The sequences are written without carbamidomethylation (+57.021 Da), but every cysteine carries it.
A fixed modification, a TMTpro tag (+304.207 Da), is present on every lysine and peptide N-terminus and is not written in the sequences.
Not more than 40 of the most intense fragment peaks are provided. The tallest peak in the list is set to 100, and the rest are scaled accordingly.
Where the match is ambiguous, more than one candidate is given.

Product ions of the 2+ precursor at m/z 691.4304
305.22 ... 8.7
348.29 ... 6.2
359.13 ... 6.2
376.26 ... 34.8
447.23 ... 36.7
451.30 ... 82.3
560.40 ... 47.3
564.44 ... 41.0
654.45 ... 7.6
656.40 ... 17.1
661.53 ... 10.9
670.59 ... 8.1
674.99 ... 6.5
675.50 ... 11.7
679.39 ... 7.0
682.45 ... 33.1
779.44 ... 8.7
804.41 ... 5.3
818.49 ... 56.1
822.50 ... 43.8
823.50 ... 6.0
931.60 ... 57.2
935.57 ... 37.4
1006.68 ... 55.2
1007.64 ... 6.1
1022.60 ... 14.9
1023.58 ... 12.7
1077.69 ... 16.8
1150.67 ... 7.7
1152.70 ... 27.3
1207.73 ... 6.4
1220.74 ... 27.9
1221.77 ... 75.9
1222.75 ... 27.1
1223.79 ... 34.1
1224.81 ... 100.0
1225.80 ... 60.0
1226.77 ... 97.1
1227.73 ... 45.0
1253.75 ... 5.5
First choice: AALEEIK
Posterior probability: 99%
Monoisotopic mass: 1380.8474 Da
Precursor mass error: -0.8 ppm
Share of listed intensity explained: 48%
Bonds covered: 5 of 6
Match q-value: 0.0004
From protein: Glutamine--fructose-6-phosphate aminotransferase [isomerizing] (glmS, A0A291Q8U9)
Species: Streptomyces formicae
Order taken from the database: none
Annotation:
y1 451.30
b6 931.60
b5 818.49
y6 1006.68
b3 560.40
y4 822.50
y2 564.44
y5 935.57
b2 447.23
b1 376.26
precursor-H2O++ 682.45
y3-H2O 675.50
a4 661.53
a1 348.29
y6 isotope 1007.64
y4 isotope 823.50
y4-H2O 804.41

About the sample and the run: organism=Streptomyces formicae. Protease: trypsin. Fragmentation was carried out by CID, with Orbitrap Eclipse as the instrument. Fragment m/z values are accurate only to about 0.5.